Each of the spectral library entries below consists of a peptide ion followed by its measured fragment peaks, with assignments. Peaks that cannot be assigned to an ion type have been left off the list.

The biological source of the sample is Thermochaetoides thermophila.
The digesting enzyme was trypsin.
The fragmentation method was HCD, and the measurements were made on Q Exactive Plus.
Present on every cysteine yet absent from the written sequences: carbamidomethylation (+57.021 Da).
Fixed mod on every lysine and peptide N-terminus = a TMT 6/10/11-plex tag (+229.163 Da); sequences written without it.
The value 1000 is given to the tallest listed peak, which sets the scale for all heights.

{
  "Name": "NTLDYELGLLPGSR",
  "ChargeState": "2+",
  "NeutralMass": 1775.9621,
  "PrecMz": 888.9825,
  "peaks": [[175.1183,179,"y1"],[230.1697,1000,"cleaved tag"],[344.2125,259,"b1"],[399.1977,329,"y4-NH3"],[416.2240,381,"y4"],[445.2606,248,"b2"],[558.3425,186,"b3"],[673.3707,822,"b4"],[699.4140,179,"y7"],[812.4992,277,"y8"],[879.9790,184,"p-H2O^2"],[880.4775,590,"p-NH3^2"],[965.4735,435,"b6"],[1078.5614,131,"b7"],[1104.6044,697,"y10"],[1135.5804,357,"b8"],[1219.6273,286,"y11"],[1248.6580,341,"b9"],[1332.7089,185,"y12"],[1361.7509,293,"b10"],[1433.7665,146,"y13"]]
}
Probability correct: 99%